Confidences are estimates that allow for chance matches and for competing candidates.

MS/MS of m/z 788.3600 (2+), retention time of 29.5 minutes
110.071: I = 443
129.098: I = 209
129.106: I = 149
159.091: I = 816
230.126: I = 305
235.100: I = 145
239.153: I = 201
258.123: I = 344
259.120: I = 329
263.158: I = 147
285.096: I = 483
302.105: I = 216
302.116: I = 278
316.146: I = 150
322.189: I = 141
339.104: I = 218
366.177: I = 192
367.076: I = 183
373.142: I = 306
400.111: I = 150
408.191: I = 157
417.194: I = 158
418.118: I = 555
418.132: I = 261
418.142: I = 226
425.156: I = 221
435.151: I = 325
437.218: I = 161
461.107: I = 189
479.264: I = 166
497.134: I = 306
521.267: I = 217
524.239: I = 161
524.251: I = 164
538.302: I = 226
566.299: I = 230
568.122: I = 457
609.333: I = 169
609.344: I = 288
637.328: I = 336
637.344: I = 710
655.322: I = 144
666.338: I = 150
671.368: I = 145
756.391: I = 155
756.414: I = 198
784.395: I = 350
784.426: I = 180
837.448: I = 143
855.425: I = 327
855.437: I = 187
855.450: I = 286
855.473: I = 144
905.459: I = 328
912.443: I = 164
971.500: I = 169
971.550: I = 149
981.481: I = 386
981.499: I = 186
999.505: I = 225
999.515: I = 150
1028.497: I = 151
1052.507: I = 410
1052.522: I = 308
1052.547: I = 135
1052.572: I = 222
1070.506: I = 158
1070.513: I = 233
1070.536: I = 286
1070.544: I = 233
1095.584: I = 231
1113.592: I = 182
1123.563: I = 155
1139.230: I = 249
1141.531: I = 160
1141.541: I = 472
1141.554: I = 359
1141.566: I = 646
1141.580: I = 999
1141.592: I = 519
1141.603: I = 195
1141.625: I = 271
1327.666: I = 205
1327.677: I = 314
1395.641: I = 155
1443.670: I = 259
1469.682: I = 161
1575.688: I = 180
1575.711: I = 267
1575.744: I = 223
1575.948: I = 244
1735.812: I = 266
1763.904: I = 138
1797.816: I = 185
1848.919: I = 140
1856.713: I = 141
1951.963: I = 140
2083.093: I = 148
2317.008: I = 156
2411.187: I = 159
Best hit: LSDLHAFAGSAAWDD
Confidence: 99%
Other possibilities: none
Modified residues: none
Monoisotopic mass: 1574.7001 Da
Precursor mass error: +3.4 ppm
Explained intensity: 28%
Bond coverage: 10 of 14
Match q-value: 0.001
Taxon: Homo sapiens
Neutral mass: 1574.705 Da
Stretches of unproven order: L1-D3, L4-H5
Peak annotations:
- Imm-H, 110.071
- Imm-W, 159.091
- b3, 316.146
- LHA internal, 322.189
- DLH internal, 366.177
- y3, 435.151
- DLHA internal, 437.218
- a5, 538.302
- b5, 566.299
- a6, 609.333
- b6, 637.328
- b13-H2O++, 655.322
- a7, 756.414
- b7, 784.395
- b8-H2O, 837.448
- b8, 855.437
- b9, 912.443
- a10, 971.500
- b10-H2O, 981.481
- b10, 999.505
- b11-H2O, 1052.522
- b11, 1070.536
- b12-H2O, 1123.563
- b12, 1141.566
- b13, 1327.666
- prec, 1575.711

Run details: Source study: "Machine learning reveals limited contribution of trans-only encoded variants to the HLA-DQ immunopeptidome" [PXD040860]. The sample was sourced from Homo sapiens. The sample: run type: fraction series; strain: IHW09100; material: HLA-homozygous B lymphoblastoid cells; medium: RPMI with 15% fetal bovine serum and sodium pyruvate; extract: HLA-DQ-bound peptides (SPVL3 antibody affinity eluate); fraction: RP-HPLC fraction 22. Digestion protocol: none (no protease). Spectra from TripleTOF 5600.